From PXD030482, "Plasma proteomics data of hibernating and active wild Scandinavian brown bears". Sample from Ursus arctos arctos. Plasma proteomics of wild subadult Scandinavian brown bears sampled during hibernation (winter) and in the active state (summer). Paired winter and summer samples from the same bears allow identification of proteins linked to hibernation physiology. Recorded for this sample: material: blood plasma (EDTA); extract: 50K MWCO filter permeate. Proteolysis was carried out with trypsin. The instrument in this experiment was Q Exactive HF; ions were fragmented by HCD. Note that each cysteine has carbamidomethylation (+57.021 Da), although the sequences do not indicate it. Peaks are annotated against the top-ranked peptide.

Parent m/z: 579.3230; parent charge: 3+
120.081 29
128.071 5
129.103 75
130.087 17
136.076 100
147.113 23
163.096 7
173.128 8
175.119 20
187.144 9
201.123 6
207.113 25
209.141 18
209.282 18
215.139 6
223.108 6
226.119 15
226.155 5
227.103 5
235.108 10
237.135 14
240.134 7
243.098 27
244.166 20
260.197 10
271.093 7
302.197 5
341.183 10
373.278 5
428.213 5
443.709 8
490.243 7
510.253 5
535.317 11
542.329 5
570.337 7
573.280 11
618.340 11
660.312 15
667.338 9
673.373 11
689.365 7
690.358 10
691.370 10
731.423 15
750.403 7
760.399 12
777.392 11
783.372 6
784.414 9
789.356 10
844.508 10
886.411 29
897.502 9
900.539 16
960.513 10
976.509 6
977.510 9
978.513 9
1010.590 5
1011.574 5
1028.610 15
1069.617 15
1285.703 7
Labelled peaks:
y1	175.119
a2	209.141
b2	237.135
y3	490.243
y8++	535.317
y4	618.340
b6	667.338
y11-NH3++	691.370
y5	731.423
y12++	750.403
y6	844.508
y8	1069.617
y10	1285.703
First choice: HVTLSEPQIIKWER, near certain
Mods: none | Elemental formula: C79H126N22O22 | Monoisotopic mass: 1734.9417 Da | Protein: Beta-2-microglobulin (B2M, A0A452RW07) | Protein positions: 103-116 | Observed mass: 1734.947 Da | Residues the ladder does not order: H1-V2, T3-L4, S5-E6, P7-Q8, W12-E13